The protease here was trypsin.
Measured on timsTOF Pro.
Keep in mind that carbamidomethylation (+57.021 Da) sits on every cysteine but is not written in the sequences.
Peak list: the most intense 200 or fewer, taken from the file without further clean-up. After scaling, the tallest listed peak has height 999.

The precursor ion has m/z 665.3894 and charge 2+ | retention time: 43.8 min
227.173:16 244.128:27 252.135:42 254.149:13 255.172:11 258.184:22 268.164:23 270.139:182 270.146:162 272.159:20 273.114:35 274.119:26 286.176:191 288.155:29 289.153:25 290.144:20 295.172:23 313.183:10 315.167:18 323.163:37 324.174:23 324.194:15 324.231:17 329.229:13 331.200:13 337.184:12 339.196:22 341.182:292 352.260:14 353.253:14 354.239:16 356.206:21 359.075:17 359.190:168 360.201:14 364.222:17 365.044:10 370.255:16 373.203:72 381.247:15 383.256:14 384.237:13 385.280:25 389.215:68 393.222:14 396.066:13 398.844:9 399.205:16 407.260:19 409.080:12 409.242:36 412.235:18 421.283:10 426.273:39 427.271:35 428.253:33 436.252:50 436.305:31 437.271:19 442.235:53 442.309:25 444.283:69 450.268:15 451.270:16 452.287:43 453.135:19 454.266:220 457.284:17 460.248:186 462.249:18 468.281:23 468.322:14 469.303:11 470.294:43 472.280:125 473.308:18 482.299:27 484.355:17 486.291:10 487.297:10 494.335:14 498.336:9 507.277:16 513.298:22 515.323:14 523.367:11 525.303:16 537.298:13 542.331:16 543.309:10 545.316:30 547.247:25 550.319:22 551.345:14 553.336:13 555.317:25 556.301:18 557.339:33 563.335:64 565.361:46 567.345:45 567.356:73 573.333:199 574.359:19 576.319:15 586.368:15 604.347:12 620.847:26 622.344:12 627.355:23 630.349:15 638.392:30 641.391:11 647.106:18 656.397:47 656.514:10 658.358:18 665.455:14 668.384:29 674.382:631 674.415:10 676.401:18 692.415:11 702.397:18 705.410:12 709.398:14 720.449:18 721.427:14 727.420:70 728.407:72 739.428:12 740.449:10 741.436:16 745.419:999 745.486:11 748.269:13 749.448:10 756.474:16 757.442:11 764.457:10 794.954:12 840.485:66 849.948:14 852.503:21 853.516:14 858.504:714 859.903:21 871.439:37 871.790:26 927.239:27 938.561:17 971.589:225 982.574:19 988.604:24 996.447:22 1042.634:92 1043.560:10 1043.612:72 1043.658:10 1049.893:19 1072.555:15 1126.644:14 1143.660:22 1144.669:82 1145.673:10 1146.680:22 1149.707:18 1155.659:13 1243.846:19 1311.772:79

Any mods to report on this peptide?
No reportable modification.

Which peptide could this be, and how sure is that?
SVTALLATIAVDR
Estimated probability: 0.99

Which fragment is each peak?
y2 290.144
y3 389.215
y4 460.248
y5 573.333
y6 674.382
y7 745.419
y8 858.504
y9 971.589
y9^2+ 486.291
y10 1042.634
y11 1143.660
b3 288.155
b4 359.190
b5 472.280
b7 656.397
b8 757.442
b12 1155.659
y2-NH3 273.114
y4-H2O 442.235
y5-H2O 555.317
y5-NH3 556.301
y7-H2O 727.420
y8-H2O 840.485
y10-NH3^2+ 513.298
y11-NH3 1126.644
y11-H2O^2+ 563.335
b3-H2O 270.146
b4-H2O 341.182
b5-H2O 454.266
b6-H2O 567.345
b7-H2O 638.392
b8-H2O 739.428
b9-H2O 852.503
a4 331.200
a5 444.283
internal LL 227.173
internal VTA-H2O 254.149
internal TAL-H2O 268.164
internal VTA 272.159
internal TAL 286.176

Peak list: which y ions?
y2, y3, y4, y5, y6, y7, y8, y9, y10 and y11.